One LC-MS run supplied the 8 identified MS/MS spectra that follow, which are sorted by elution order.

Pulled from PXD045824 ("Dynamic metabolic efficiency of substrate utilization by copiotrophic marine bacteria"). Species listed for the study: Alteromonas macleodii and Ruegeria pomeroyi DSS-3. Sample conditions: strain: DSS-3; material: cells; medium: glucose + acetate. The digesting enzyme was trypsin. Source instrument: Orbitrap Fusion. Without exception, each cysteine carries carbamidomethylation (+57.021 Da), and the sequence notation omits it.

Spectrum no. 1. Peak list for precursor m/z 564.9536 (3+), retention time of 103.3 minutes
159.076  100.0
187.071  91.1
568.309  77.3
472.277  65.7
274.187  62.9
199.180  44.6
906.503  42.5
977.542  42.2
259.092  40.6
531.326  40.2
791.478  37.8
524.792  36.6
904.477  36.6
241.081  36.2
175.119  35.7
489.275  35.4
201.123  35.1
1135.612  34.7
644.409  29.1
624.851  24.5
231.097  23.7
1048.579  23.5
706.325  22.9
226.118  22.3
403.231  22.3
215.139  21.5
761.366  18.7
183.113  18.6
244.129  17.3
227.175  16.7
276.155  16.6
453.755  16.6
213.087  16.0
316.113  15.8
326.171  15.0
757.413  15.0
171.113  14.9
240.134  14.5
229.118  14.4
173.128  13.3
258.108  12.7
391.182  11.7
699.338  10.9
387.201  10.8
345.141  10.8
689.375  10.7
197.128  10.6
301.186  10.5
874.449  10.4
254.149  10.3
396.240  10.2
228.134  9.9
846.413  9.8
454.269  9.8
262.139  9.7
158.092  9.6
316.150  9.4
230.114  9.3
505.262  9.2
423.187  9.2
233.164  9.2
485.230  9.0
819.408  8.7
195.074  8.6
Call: GEEELSAADFLKEVR
Estimated confidence: 99%
Other possibilities: none in contention
From protein: FeS assembly ATPase SufC (sufC, Q5LRV5)
Annotated peaks: y1 (175.119) | y2 (274.187) | y3 (403.231) | y4 (531.326) | y5 (644.409) | y6 (791.478) | y6 2+ (396.240) | y7 (906.503) | y7 2+ (453.755) | y8 (977.542) | y8 2+ (489.275) | y9 (1048.579) | y9 2+ (524.792) | y10 (1135.612) | y10 2+ (568.309) | y11 2+ (624.851) | y12 2+ (689.375) | b2 (187.071) | b3 (316.113) | y1-NH3 (158.092) | a2 (159.076) | LS-CO internal (173.128) | LS-H2O internal (183.113) | LS internal (201.123) | EV internal (229.118) | SAA internal (230.114) | EE-CO internal (231.097) | EE-H2O internal (241.081) | AAD internal (258.108) | EE internal (259.092) | SAAD internal (345.141)

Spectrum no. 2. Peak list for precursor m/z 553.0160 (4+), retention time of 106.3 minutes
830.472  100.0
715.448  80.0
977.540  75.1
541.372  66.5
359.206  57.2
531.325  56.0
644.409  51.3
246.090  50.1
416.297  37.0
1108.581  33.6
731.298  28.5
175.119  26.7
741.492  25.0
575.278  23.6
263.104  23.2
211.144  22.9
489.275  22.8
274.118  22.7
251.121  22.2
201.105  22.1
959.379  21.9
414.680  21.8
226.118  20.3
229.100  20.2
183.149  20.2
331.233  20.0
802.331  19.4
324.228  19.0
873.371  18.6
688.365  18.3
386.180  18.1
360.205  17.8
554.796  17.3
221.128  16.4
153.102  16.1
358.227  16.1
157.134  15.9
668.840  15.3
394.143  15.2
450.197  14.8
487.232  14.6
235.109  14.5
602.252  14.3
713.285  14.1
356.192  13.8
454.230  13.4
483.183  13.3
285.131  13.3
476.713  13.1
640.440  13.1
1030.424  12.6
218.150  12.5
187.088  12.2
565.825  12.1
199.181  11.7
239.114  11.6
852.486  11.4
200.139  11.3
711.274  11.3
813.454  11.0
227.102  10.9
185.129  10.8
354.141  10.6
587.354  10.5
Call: AATFHTDEPMMFDAIDRLK
Estimated confidence: 90%
Other possibilities: none in contention
From protein: FeS assembly protein SufD (SPO2017, Q5LRV6)
Annotated peaks: y3 (416.297) | y4 (531.325) | y5 (644.409) | y6 (715.448) | y6 2+ (358.227) | y7 (830.472) | y8 (977.540) | y8 2+ (489.275) | y9 (1108.581) | y9 2+ (554.796) | y11 2+ (668.840) | b8 (873.371) | y3-NH3 2+ (200.139) | b3-H2O (226.118) | b9-H2O 2+ (476.713) | HTD internal (354.141) | TFH internal (386.180) | MFD internal (394.143) | HTDE internal (483.183)
Likely also present: MNIAGLNAQTVPILAK (3+), giving y2 (218.150) | b2 (246.090) | y3 (331.233) | b5 (487.232) | y5 (541.372) | y6 (640.440)

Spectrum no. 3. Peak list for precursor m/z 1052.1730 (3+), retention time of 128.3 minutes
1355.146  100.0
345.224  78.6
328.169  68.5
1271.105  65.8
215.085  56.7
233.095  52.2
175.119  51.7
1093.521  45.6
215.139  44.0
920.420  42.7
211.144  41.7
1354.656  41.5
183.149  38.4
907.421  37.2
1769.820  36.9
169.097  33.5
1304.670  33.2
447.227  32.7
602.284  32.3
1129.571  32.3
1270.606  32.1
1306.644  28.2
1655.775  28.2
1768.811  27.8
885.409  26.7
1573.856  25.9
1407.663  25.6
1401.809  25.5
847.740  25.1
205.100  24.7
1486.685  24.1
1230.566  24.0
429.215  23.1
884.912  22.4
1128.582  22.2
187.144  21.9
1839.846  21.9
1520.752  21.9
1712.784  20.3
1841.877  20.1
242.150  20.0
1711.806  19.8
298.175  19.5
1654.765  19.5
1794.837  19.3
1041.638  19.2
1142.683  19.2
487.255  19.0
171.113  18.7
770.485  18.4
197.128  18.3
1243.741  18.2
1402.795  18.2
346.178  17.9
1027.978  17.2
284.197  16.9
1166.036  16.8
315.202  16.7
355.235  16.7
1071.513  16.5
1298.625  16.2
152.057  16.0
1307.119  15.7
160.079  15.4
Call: MTLTPAPLFEDVAGGPAGGAAHWMQTSDGLR
Estimated confidence: 90%
Other possibilities: none in contention
From protein: Hydrolase, alpha/beta fold family (SPO1414, Q5LTK0)
Annotated peaks: y1 (175.119) | y3 (345.224) | y8 (907.421) | y9 (1093.521) | y10 (1230.566) | y14 (1486.685) | y16 (1654.765) | y17 (1711.806) | y18 (1768.811) | y18 2+ (884.912) | y19 (1839.846) | y19 2+ (920.420) | y25 2+ (1270.606) | y27 2+ (1354.656) | b2 (233.095) | b3 (346.178) | b4 (447.227) | b2-H2O (215.085) | b3-H2O (328.169) | b4-H2O (429.215) | a2 (205.100) | PA internal (169.097) | VA internal (171.113) | PL-CO internal (183.149) | TL-CO internal (187.144) | TL-H2O internal (197.128) | PL internal (211.144) | TL internal (215.139) | PLFE internal (487.255) | PLFED internal (602.284) | y18 2+ M+1 (885.409) | y25 2+ M+1 (1271.105) | y16 M+1 (1655.775) | y18 M+1 (1769.820)

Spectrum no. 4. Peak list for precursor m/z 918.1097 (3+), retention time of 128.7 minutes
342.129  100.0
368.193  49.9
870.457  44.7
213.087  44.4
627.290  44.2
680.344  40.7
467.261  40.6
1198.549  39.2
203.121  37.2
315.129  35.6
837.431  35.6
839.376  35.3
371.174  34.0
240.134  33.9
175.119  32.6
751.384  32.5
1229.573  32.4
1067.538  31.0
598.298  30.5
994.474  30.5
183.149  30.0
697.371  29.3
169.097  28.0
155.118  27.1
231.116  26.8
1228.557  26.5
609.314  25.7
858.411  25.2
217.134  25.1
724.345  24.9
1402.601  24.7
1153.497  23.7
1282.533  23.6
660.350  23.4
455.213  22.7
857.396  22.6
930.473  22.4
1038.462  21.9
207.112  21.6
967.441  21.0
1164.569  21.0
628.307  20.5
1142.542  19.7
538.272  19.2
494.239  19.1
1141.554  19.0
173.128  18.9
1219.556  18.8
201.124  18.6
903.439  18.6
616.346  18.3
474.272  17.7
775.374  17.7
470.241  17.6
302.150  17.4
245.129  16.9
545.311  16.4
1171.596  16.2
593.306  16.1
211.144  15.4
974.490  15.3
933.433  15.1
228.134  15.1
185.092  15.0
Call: VKDDGILEPFGVSLEDAQDMVM(+15.99)TAR
Estimated confidence: 90%
Other possibilities: none in contention
From protein: Transcription termination/antitermination protein NusA (nusA, Q5LWL2)
Annotated peaks: y1 (175.119) | y4 (494.239) | y5 (593.306) | y6 (724.345) | y7 (839.376) | y8 (967.441) | y9 (1038.462) | y10 (1153.497) | y11 (1282.533) | b8 (870.457) | b11 (1171.596) | y6-CH4SO (660.350) | y7-CH4SO (775.374) | y8-CH4SO (903.439) | y17-NH3 2+ (933.433) | b2-NH3 (211.144)

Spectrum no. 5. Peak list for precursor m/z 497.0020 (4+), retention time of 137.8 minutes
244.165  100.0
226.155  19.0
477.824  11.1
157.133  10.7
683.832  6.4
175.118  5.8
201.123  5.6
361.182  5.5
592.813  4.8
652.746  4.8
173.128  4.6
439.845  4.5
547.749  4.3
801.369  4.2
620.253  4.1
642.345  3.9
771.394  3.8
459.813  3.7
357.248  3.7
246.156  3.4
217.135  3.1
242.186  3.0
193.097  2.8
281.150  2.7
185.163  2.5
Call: AALKEEFGYKNDMMIPK
Estimated confidence: 90%
Other possibilities: none in contention
From protein: Large ribosomal subunit protein uL5 (rplE, Q5LW46)
Annotated peaks: y2 (244.165) | y3 (357.248) | y13 2+ (801.369) | b6 (642.345) | b12 2+ (683.832) | y2-H2O (226.155) | b7-H2O (771.394) | LK internal (242.186)

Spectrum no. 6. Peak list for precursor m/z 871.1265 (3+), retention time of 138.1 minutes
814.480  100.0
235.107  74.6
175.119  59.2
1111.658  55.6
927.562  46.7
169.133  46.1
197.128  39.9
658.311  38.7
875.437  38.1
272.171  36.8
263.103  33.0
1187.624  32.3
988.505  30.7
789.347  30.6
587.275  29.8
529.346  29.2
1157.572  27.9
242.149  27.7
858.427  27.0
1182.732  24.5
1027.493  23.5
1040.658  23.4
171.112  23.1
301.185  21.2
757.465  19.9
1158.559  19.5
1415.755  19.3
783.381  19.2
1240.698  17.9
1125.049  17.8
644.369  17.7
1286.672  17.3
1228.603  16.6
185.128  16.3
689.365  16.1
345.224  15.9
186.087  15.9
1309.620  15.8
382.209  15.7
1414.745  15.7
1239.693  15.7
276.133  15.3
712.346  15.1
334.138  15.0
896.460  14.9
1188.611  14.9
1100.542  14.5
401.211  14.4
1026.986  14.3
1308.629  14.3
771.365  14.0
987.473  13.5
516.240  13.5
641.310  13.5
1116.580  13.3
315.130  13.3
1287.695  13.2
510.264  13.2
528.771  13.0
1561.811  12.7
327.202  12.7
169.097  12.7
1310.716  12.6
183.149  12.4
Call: GQAM(+15.99)QSAVPVGQGAMAAILGLDLAAVR
Estimated confidence: 85%
Other possibilities: GQAMQSAVPVGQGAM(+15.99)AAILGLDLAAVR (5%)
The doubt is over which residue is modified.
From protein: Malonyl CoA-acyl carrier protein transacylase (fabD, Q5LR55)
Annotated peaks under the best match: y1 (175.119) | y3 (345.224) | y5 (529.346) | y6 (644.369) | y7 (757.465) | y8 (814.480) | y9 (927.562) | y10 (1040.658) | y12 (1182.732) | b2 (186.087) | b8 (789.347) | AAV internal (242.149) | PVGQ internal (382.209) | PVGQGA internal (510.264)
Likely also present: ADQINTLEELSAVAGLESLAADEPR (3+), giving y2 (272.171) | b3 (315.130) | y3 (401.211) | y4 (516.240) | y5 (587.275) | y6 (658.311) | y8 (858.427) | y9 (987.473) | y11 (1157.572)

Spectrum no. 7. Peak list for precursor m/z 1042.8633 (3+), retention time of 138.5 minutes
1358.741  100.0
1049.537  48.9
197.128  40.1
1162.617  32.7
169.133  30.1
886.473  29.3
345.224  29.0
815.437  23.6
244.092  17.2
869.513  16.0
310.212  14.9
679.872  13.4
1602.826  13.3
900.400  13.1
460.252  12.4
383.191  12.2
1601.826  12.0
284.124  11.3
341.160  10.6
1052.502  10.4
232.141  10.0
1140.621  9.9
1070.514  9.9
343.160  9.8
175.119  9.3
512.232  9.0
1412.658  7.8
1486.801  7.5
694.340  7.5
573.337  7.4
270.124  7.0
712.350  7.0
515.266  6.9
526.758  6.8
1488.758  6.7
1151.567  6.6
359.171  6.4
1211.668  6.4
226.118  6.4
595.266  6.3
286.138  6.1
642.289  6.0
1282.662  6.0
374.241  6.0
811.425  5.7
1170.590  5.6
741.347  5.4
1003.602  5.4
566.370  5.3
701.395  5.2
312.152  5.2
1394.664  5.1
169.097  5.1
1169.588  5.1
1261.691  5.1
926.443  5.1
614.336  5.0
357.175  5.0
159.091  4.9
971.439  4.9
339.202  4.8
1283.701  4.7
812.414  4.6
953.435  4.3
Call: WTAPGEVETVVDQIDGAPVIYANQLDLGR
Estimated confidence: 99%
Other possibilities: none in contention
From protein: Strictosidine synthase family protein (SPO3026, Q5LP26)
Annotated peaks: y1 (175.119) | y2 (232.141) | y3 (345.224) | y4 (460.252) | y5 (573.337) | y6 (701.395) | y7 (815.437) | y8 (886.473) | y9 (1049.537) | y10 (1162.617) | y11 (1261.691) | y12 (1358.741) | y12 2+ (679.872) | y14 (1486.801) | y15 (1601.826) | b3 (359.171) | b6 (642.289) | b7 (741.347) | b9 (971.439) | b10 (1070.514) | b11 (1169.588) | b13 (1412.658) | b2-H2O (270.124) | b3-H2O (341.160) | b9-H2O (953.435) | b10-H2O (1052.502) | b11-H2O (1151.567) | b13-H2O (1394.664) | AP internal (169.097) | PV-CO internal (169.133) | PV internal (197.128) | APG internal (226.118) | DQ internal (244.092) | PGE internal (284.124) | GEV internal (286.138) | PVI internal (310.212) | VDQ internal (343.160) | DQI internal (357.175) | PGEV internal (383.191) | PGEVE internal (512.232) | immonium W (159.091) | b11 M+1 (1170.590) | y15 M+1 (1602.826)
Likely also present: MVAGVGVPQLTAIMDCAQAAGDVPVIADGGIK (3+), giving y4 (374.241) | b6 (515.266) | b7 (614.336) | y9 (869.513) | y12 (1140.621) | y13 (1211.668)

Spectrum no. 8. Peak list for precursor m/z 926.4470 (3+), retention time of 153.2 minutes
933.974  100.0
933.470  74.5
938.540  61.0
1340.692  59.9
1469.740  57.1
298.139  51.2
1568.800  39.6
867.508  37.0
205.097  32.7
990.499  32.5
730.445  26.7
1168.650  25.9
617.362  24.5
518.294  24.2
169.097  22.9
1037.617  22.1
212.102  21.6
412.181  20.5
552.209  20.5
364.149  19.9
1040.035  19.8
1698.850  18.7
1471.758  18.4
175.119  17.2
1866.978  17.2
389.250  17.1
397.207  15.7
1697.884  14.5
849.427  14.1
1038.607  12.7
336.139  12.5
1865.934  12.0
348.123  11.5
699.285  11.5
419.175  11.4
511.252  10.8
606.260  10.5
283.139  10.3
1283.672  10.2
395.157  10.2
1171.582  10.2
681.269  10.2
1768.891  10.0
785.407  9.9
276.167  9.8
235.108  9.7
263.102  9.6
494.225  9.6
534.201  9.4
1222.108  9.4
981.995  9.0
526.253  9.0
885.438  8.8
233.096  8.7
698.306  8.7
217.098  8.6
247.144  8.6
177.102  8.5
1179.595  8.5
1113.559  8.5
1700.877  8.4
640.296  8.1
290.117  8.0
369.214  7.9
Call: FGMTDFVNPAEVEGDMVAHLVELTR
Estimated confidence: 99%
Other possibilities: none in contention
Annotated peaks: y1 (175.119) | y2 (276.167) | y3 (389.250) | y4 (518.294) | y5 (617.362) | y6 (730.445) | y7 (867.508) | y8 (938.540) | y9 (1037.617) | y10 (1168.650) | y11 (1283.672) | y12 (1340.692) | y13 (1469.740) | y14 (1568.800) | y15 (1697.884) | y15 2+ (849.427) | y16 (1768.891) | y17 (1865.934) | y17 2+ (933.470) | y18 2+ (990.499) | y19 2+ (1040.035) | y20 2+ (1113.559) | b2 (205.097) | b3 (336.139) | b5 (552.209) | b6 (699.285) | y18-NH3 2+ (981.995) | b4-H2O (419.175) | b5-H2O (534.201) | b6-H2O (681.269) | a2 (177.102) | PA internal (169.097) | NP internal (212.102) | MT internal (233.096) | DF-CO internal (235.108) | FV internal (247.144) | DF internal (263.102) | NPA internal (283.139) | GMT internal (290.117) | PAE internal (298.139) | MTD internal (348.123) | TDF internal (364.149) | PAEV internal (397.207) | NPAE internal (412.181) | PAEVE internal (526.253) | y17 2+ M+1 (933.974)